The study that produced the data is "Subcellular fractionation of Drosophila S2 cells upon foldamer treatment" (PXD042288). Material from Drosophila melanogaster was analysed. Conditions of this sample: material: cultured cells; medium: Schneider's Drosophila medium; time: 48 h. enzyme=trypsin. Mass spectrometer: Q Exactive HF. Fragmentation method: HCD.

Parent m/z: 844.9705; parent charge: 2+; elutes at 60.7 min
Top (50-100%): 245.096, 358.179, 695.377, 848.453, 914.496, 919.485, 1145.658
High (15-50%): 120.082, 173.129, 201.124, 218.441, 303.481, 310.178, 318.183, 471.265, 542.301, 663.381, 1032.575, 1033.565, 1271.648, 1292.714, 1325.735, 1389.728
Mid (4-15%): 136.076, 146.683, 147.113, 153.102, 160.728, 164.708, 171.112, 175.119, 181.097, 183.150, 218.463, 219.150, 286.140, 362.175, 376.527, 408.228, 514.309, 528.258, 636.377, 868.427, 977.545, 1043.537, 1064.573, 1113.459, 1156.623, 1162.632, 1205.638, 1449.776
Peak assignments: 848.453 [y7]; 695.377 [y12²⁺]; 919.485 [y8]; 358.179 [PM[Oxidation]L internal]; 1145.658 [y10]; 245.096 [PM[Oxidation] internal]; 201.124 [b2]; 1032.575 [y9]; 471.265 [PM[Oxidation]LL internal]; 173.129 [a2]; 542.301 [PM[Oxidation]LLA internal]; 310.178 [y2]; 663.381 [y12-CH4SO²⁺]; 136.076 [imm(Y)]; 636.377 [y5]; 147.113 [y1]
Suggested sequence: SLVPM[Oxidation]LLAPDNLVYK, near certain, 99%
Modified residues: oxidation on M5
Mass error: +2.7 ppm
Share of listed intensity explained: 57%
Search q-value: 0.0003
Protein match: Atlastin (atl, Q9VC57)
Taxon: Drosophila melanogaster